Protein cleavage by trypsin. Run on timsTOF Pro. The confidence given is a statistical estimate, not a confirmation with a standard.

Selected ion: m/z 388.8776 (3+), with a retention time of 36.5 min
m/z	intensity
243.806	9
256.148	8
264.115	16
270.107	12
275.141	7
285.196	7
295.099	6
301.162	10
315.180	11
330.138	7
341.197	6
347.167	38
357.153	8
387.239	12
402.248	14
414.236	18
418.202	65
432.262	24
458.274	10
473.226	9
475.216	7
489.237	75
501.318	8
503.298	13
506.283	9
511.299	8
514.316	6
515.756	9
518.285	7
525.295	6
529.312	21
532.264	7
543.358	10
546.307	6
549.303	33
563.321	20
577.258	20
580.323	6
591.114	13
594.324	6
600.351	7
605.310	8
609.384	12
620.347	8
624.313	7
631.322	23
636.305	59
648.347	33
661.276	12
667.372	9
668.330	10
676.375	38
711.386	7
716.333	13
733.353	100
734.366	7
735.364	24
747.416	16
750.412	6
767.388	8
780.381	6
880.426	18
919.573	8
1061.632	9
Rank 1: VGKFPFAAN[+0.9840]GR [favoured]
Measured neutral mass: 1163.611 Da
Peak annotations: [(285.20, "b3"), (330.14, "y3-NH3"), (347.17, "y3"), (418.20, "y4"), (432.26, "b4"), (489.24, "y5"), (501.32, "a5"), (511.30, "b5-H2O"), (529.31, "b5"), (636.31, "y6"), (676.38, "b6"), (716.33, "y7-NH3"), (733.35, "y7"), (747.42, "b7"), (880.43, "y8")]